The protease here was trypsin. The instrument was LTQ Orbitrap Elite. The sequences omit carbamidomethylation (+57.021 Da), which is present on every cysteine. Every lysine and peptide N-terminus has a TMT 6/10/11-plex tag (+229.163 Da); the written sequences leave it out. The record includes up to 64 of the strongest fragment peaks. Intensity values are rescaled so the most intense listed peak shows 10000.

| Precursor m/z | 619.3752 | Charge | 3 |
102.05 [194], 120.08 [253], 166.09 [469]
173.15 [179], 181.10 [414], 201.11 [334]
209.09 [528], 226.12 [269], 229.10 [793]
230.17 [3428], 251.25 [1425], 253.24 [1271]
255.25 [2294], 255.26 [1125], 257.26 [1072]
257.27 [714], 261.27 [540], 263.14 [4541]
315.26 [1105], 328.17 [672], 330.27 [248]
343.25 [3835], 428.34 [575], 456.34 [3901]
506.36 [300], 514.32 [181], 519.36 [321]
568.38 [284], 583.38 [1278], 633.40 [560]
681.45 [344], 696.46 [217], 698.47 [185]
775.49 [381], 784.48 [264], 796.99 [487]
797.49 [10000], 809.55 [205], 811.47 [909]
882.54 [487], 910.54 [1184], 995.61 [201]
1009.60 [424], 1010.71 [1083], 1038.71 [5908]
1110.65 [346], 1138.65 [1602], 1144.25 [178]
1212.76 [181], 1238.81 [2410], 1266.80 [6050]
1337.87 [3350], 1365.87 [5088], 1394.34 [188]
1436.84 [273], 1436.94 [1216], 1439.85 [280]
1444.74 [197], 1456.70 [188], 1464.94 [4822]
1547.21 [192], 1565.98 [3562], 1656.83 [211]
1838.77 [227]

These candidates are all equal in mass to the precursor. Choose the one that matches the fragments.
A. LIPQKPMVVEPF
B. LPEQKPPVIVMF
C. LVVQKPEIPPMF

Candidate A: LIPQKPMVVEPF.

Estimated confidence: high
Marked peaks: [(102.05, "immonium E"), (120.08, "immonium F"), (166.09, "y(1)"), (201.11, "internal PM-CO"), (226.12, "internal PQ"), (229.10, "internal PM"), (230.17, "intact tag"), (263.14, "y(2)"), (315.26, "a(1)"), (328.17, "internal PMV"), (343.25, "b(1)"), (428.34, "a(2)"), (456.34, "b(2)"), (568.38, "b(6)++"), (583.38, "internal PQK"), (681.45, "b(4)"), (696.46, "internal IPQK"), (797.49, "b(10)++"), (811.47, "internal PQKPM"), (910.54, "internal PQKPMV"), (1010.71, "a(5)"), (1038.71, "b(5)"), (1238.81, "a(7)"), (1266.80, "b(7)"), (1337.87, "a(8)"), (1365.87, "b(8)"), (1436.94, "a(9)"), (1464.94, "b(9)")]